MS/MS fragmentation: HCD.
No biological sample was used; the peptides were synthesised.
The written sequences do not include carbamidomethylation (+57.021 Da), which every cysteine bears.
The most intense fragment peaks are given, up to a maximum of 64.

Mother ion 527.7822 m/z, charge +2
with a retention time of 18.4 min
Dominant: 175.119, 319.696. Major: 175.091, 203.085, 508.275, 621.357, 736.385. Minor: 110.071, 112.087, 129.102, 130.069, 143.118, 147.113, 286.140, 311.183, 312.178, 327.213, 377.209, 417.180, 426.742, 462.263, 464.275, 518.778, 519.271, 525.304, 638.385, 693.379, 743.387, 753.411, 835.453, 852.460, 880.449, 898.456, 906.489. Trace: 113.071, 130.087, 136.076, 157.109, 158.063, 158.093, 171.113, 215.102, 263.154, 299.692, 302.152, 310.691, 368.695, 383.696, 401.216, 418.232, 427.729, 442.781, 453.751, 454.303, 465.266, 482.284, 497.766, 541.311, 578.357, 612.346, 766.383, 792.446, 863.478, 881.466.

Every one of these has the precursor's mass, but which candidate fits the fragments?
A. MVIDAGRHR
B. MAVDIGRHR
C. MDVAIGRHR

B fits best. Number of matched b and y ions: 7 for A, 15 for B and 10 for C.

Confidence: near certain
Interpreted peaks: 175.119 y1, 312.178 y2, 525.304 y4, 263.154 y4(2+), 638.385 y5, 319.696 y5(2+), 753.411 y6, 377.209 y6(2+), 426.742 y7(2+), 462.263 y8(2+), 203.085 b2, 302.152 b3, 417.180 b4, 743.387 b7, 880.449 b8, 157.109 y1-H2O, 158.093 y1-NH3, 508.275 y4-NH3, 621.357 y5-NH3, 311.183 y5-NH3(2+), 736.385 y6-NH3, 368.695 y6-NH3(2+), 835.453 y7-NH3, 418.232 y7-NH3(2+), 906.489 y8-NH3, 453.751 y8-NH3(2+), 175.091 a2, 518.778 precursor-H2O(2+), 519.271 precursor-NH3(2+), 143.118 internal AV-CO, 171.113 internal AV, 215.102 internal VD, 286.140 internal AVD, 327.213 internal IGR, 464.275 internal IGRH, 110.071 immonium H, 112.087 immonium R-NH3